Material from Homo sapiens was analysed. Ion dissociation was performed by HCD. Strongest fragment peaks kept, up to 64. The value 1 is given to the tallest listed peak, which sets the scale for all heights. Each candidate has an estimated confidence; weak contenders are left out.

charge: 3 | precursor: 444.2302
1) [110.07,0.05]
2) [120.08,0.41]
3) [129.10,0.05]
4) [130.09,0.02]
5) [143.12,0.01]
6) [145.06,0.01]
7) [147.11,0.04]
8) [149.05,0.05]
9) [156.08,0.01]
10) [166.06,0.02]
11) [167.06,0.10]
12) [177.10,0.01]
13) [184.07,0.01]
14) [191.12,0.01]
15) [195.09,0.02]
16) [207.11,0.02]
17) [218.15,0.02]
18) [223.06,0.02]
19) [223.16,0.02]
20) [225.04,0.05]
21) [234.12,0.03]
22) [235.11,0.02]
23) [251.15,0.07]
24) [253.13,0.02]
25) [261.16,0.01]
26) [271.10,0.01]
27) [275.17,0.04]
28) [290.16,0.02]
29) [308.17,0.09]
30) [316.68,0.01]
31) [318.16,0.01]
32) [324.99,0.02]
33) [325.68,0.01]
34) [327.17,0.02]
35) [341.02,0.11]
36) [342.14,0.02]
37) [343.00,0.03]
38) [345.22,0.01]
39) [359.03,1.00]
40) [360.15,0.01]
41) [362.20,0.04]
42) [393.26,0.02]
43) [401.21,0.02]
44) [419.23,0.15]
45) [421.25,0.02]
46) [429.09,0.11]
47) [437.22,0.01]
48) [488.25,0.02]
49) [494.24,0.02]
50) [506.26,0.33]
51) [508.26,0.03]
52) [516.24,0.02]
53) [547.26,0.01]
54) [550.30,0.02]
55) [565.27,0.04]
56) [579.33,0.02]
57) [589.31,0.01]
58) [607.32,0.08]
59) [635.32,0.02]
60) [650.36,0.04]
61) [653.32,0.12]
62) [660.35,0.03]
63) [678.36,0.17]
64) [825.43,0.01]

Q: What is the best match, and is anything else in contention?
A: {"LHGIEGAFSGSGAK": "99%"}

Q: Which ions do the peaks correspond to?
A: 110.07 [imm H], 120.08 [imm F], 129.10 [y1-18], 130.09 [y1-17], 145.06 [internal SG], 147.11 [y1], 195.09 [internal HG], 207.11 [internal FS-28], 218.15 [y2], 223.16 [a2], 235.11 [internal FS], 251.15 [b2], 275.17 [y3], 290.16 [b3-18], 308.17 [b3], 318.16 [y7-18^2], 327.17 [y7^2], 362.20 [y4], 393.26 [a4], 401.21 [y5-18], 419.23 [y5], 421.25 [b4], 437.22 [internal HGIE], 488.25 [y6-18], 506.26 [y6], 550.30 [b5], 579.33 [a6], 589.31 [b6-18], 607.32 [b6], 635.32 [y7-18], 650.36 [a7], 653.32 [y7], 660.35 [b7-18], 678.36 [b7], 825.43 [b8]

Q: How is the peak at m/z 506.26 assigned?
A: m/z 506.26 corresponds to y6, i.e. the last 6 residues (SGSGAK), charge 1+.

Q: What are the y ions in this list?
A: y1, y2, y3, y4, y5, y6 and y7.

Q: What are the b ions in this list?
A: b2, b3, b4, b5, b6, b7 and b8.

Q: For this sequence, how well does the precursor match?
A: The theoretical m/z is 444.2298, which gives an error of +0.8 ppm.